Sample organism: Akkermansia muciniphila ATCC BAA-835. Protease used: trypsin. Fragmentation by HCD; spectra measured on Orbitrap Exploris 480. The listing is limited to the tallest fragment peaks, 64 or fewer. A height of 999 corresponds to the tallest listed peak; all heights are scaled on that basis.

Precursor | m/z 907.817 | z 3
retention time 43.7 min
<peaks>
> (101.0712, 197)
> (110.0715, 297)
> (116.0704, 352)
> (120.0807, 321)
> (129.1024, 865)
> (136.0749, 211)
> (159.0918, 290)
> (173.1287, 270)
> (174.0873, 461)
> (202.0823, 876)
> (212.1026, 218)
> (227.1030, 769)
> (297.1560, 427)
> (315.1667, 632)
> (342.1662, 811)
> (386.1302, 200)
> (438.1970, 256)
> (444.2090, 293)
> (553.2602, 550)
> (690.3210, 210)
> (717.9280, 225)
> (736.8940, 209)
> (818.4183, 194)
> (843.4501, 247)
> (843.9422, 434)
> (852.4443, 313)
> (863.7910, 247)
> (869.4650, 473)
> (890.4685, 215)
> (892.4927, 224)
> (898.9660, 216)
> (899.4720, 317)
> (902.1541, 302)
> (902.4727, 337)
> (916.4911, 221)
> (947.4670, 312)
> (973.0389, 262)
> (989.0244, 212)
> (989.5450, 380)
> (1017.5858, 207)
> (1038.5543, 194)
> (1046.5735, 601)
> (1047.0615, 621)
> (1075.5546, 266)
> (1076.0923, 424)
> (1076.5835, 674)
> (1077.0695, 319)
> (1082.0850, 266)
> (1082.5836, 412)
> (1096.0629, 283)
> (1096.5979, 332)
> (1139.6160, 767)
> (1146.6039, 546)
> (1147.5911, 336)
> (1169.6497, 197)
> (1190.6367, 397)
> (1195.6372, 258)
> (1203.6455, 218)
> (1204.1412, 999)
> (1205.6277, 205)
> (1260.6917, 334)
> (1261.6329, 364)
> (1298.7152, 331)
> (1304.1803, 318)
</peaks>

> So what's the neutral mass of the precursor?
2720.429 Da, which is the difference m/z − 1.00728 multiplied by 3.

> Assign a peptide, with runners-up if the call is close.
{"NSLESVFLKSLLEWKEKHPNPEP": "99%"}

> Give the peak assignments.
1204.1412 = y20^2, 202.0823 = b2, 342.1662 = y3, 227.1030 = y2-18, 1139.6160 = y19^2, 1076.5835 = b18-17^2, 315.1667 = b3, 1046.5735 = y17^2, 553.2602 = y5, 174.0873 = a2, 297.1560 = b3-18, 1076.0923 = b18-18^2, 1190.6367 = b20^2, 1261.6329 = y10, 116.0704 = y1, 1260.6917 = y21^2, 120.0807 = immonium F, 1304.1803 = y22^2, 852.4443 = y14^2, 947.4670 = y8, 110.0715 = immonium H, 444.2090 = b4, 159.0918 = immonium W, 1075.5546 = y9, 973.0389 = y16^2, 1195.6372 = y20-17^2, 438.1970 = y4-18, 916.4911 = y15^2, 212.1026 = internal PN, 890.4685 = b8, 690.3210 = y6, 818.4183 = y7